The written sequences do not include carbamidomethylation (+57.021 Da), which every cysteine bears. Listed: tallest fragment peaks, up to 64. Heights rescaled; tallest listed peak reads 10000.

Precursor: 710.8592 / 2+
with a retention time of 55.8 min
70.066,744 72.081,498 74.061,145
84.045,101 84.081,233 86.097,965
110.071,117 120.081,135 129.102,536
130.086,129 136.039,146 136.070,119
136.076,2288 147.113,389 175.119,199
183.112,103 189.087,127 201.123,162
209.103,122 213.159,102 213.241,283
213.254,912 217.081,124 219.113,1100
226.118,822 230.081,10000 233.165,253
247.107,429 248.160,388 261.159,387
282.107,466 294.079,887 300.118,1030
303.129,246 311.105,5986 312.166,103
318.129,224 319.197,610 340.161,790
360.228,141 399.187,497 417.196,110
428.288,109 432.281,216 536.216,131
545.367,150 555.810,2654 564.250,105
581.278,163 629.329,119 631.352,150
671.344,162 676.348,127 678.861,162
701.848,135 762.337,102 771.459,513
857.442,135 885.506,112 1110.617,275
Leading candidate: YM[Oxidation]PQNPELIATK
Confidence: 0.99
Close rivals: none
Mods: oxidation on M2
Precursor error: -2.1 ppm
Matched intensity: 49%
Backbone bonds with an ion: 9 of 11
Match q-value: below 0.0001
Organism: Cryptococcus neoformans
Explained peaks:
mz,ion
70.07,imm P
74.06,imm T
84.05,imm E-H2O
84.08,imm K-NH3
86.10,imm L/I
129.10,y1-H2O
130.09,y1-NH3
136.08,imm Y
147.11,y1
226.12,int(PQ)
247.11,b2-CH4SO
248.16,y2
311.11,b2
319.20,y3
340.16,int(PQN)
432.28,y4
536.22,b4
545.37,y5
555.81,y10++
629.33,y11++
678.86,precursor-CH4SO++
701.85,precursor-H2O++
771.46,y7
885.51,y8
1110.62,y10

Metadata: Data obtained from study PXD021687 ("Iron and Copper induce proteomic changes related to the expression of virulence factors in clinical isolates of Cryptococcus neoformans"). The sample was obtained from Cryptococcus neoformans VNI. Sample conditions: strain: clinical isolate 2807 (VNI); material: cytoplasmic protein extract of yeast cells; medium: minimal medium. Digestion of the proteins employed trypsin. What were the spectra measured on? Q Exactive HF.